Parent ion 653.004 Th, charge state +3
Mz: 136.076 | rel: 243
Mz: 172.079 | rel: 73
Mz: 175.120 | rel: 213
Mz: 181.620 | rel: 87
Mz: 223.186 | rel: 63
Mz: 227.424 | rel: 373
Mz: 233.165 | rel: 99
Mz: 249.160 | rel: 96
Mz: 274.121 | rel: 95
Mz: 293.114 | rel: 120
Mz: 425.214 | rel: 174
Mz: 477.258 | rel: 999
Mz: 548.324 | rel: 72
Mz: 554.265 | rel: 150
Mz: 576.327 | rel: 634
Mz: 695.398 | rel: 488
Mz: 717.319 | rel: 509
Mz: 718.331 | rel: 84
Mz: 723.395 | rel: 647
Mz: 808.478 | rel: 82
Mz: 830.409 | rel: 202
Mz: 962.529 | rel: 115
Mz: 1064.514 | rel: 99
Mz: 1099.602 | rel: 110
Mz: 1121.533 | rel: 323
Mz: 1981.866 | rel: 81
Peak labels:
175.120  y1
425.214  y3
554.265  y4
717.319  y5
830.409  y6
1064.514  y8
1121.533  y9
477.258  b1
576.327  b2
723.395  b3
962.529  b6-H2O
548.324  a2
695.398  a3
293.114  internal YE
136.076  immonium Y
Leading candidate: (itraq8)-D(cam)VFLGSFLYEYSR
Match probability: 0.90
Monoisotopic mass: 1955.9936 Da; Share of listed intensity explained: 80%; Backbone bonds with an ion: 10 of 12; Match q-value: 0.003; Precursor neutral mass: 1955.990 Da

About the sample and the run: The sample was sourced from Capra hircus. Sample details: strain: Anhui white goat; material: ovary; itraq mix: prepubertal and pubertal ovaries. Cleaved with trypsin. Run on Q Exactive HF.